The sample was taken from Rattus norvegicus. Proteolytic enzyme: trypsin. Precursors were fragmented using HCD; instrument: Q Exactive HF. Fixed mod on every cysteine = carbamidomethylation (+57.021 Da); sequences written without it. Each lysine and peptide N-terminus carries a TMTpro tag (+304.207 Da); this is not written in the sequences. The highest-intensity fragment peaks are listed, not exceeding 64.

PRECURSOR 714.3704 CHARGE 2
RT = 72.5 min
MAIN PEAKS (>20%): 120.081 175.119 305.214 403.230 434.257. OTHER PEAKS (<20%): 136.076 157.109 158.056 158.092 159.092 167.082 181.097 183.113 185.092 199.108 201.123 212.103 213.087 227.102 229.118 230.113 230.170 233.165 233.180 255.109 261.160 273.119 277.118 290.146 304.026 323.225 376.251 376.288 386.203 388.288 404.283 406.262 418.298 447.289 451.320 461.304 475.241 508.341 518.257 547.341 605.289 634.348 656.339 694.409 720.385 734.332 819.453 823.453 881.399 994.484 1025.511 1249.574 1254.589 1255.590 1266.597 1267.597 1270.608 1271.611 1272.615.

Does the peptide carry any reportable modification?
None.

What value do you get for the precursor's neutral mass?
Neutral mass = 2 × (m/z − 1.00728) = 1426.726 Da.

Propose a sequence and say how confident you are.
1. ELFESDLDR | very strong, 99%

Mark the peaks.
* 120.081 = immonium F
* 157.109 = y1-H2O
* 158.092 = y1-NH3
* 175.119 = y1
* 201.123 = internal DL-CO
* 229.118 = internal DL
* 233.165 = internal LF-CO
* 261.160 = internal LF
* 273.119 = y2-NH3
* 277.118 = internal FE
* 290.146 = y2
* 305.214 = whole tag
* 386.203 = y3-NH3
* 403.230 = y3
* 406.262 = a1
* 434.257 = b1
* 518.257 = y4
* 547.341 = b2
* 605.289 = y5
* 694.409 = b3
* 734.332 = y6
* 823.453 = b4
* 881.399 = y7
* 994.484 = y8
* 1025.511 = b6

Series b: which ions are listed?
b1, b2, b3, b4 and b6.

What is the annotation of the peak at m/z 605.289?
The ion y5 gives the peak at m/z 605.289; it corresponds to the last 5 residues (SDLDR), charge 1+.

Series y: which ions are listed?
y1, y2, y3, y4, y5, y6, y7 and y8.

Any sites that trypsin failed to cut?
No.